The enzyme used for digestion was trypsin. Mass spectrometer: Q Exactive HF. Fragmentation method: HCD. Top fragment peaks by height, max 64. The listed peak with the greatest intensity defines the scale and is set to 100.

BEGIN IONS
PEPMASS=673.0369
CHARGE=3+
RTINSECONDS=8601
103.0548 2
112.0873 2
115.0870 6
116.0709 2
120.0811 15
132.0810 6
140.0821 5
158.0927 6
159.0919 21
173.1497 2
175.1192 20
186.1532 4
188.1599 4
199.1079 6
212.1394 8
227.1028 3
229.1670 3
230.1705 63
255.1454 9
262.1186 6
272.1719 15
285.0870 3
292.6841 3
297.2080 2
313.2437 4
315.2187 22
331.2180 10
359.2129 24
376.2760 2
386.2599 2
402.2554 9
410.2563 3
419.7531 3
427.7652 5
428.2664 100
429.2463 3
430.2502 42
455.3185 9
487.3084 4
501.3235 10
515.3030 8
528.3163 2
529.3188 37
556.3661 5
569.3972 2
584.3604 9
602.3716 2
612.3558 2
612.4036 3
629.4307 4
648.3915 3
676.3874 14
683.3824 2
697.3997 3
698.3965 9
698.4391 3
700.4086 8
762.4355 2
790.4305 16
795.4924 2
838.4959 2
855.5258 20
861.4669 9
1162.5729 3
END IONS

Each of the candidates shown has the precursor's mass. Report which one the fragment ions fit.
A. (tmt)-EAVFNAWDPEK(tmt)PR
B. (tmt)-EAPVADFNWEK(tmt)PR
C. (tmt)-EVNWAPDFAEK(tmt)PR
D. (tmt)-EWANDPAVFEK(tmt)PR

A, which is (tmt)-EAVFNAWDPEK(tmt)PR.

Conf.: 99%
Fragment ions: imm. R-NH3 at 112.0873, imm. F at 120.0811, y1-NH3 at 158.0927, imm. W at 159.0919, y1 at 175.1192, int(PE-CO) at 199.1079, int(PE) at 227.1028, cleaved tag at 230.1705, y2-NH3 at 255.1454, int(FN) at 262.1186, y2 at 272.1719, y3(2+) at 315.2187, a1 at 331.2180, b1 at 359.2129, a2 at 402.2554, y5-NH3(2+) at 419.7531, y5(2+) at 428.2664, b2 at 430.2502, int(K(tmt)P) at 455.3185, int(EK(tmt)) at 487.3084, a3 at 501.3235, b3 at 529.3188, int(PEK(tmt)) at 584.3604, y3-NH3 at 612.4036, y3 at 629.4307, a4 at 648.3915, b4 at 676.3874, a5 at 762.4355, b5 at 790.4305, y5-NH3 at 838.4959, y5 at 855.5258, b6 at 861.4669, b8 at 1162.5729